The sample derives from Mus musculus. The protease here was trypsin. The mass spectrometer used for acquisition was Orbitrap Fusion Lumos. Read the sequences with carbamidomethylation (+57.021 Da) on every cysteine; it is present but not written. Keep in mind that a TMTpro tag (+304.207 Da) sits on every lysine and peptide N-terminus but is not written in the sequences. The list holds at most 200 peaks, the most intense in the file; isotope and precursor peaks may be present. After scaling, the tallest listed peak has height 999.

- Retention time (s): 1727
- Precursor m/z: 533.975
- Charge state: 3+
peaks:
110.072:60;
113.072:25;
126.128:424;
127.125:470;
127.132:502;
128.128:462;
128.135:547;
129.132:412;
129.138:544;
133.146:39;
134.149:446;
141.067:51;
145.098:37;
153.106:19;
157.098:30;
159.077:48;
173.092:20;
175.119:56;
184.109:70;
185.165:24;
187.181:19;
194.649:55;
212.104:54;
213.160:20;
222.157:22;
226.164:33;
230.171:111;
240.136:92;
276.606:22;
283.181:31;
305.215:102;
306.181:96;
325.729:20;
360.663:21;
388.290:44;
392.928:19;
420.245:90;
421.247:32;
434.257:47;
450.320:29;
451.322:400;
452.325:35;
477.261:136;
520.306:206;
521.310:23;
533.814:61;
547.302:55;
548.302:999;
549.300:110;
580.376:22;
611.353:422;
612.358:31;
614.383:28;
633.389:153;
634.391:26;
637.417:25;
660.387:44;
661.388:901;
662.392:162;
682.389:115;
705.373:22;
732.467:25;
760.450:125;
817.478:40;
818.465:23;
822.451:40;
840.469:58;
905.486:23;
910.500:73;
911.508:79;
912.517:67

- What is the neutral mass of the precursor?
  Evaluating 3 × (m/z − 1.00728) gives 1598.903 Da.

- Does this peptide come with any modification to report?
  No modifications to list.

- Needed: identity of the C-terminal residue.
  The residue is lysine (K).

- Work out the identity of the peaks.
  126.128 is reporter ion, 127.125 is reporter ion, 127.132 is reporter ion, 128.128 is reporter ion, 128.135 is reporter ion, 129.132 is reporter ion, 129.138 is reporter ion, 133.146 is reporter ion, 134.149 is reporter ion, 141.067 is GT-H2O internal, 145.098 is TA-CO internal, 157.098 is VG internal, 159.077 is GT internal, 173.092 is TA internal, 185.165 is IV-CO internal, 213.160 is IV internal, 226.164 is y1(2+), 305.215 is tag ion, 306.181 is y2(2+), 420.245 is b1, 421.247 is b1 13C, 451.322 is y1, 452.325 is y1 13C, 477.261 is b2, 520.306 is a3, 521.310 is a3 13C, 548.302 is b3, 611.353 is y2, 612.358 is y2 13C, 633.389 is a4, 634.391 is a4 13C, 661.388 is b4, 662.392 is b4 13C, 682.389 is y3, 760.450 is b5, 817.478 is b6, 822.451 is y5-H2O, 840.469 is y5

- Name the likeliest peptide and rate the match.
  DGAIVGTACK
How sure: very strong